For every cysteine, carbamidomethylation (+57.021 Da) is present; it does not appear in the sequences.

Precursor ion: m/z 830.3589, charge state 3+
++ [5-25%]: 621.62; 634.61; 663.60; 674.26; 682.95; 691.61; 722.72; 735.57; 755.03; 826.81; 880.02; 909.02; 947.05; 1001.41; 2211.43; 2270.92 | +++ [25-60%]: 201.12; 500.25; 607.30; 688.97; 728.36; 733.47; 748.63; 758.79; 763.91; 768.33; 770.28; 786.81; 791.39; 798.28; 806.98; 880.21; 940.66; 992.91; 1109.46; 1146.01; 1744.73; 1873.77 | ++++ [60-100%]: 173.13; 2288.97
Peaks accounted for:
y4	500.25
y17	1744.73
y18 +E	1873.77
y19^2+ +Q	1001.41
y21^2+ +SE	1109.46
y22 +A	2288.97
b2 +TV	201.12
y19-NH3^2+	992.91
y22-H2O	2270.92
a2	173.13
Putative peptide: TVASEQETAGDDDGRGGEVDHSEK 90%
Mods: none
Formula: C97H153N31O46
Calculated monoisotopic mass: 2488.0586 Da
Precursor mass error: -1.5 ppm
Bonds covered: 6 of 23
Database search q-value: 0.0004
From protein: Flagellar radial spoke protein-like, putative (Tb03.28C22.890, Q57WA5)
Position in protein: 391-414
Neutral mass: 2488.055 Da
Residues whose order the peaks leave open: T1-V2, S4-E5, T8-D20, H21-K24

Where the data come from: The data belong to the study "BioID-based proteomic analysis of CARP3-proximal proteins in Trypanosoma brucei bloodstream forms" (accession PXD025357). The sample material stems from Trypanosoma brucei. Conditions of this sample: material: cells; time: bloodstream form. The peptides come from proteins digested with trypsin. Data were collected on Q Exactive. The software merged each recognised isotope cluster into one peak at charge 1.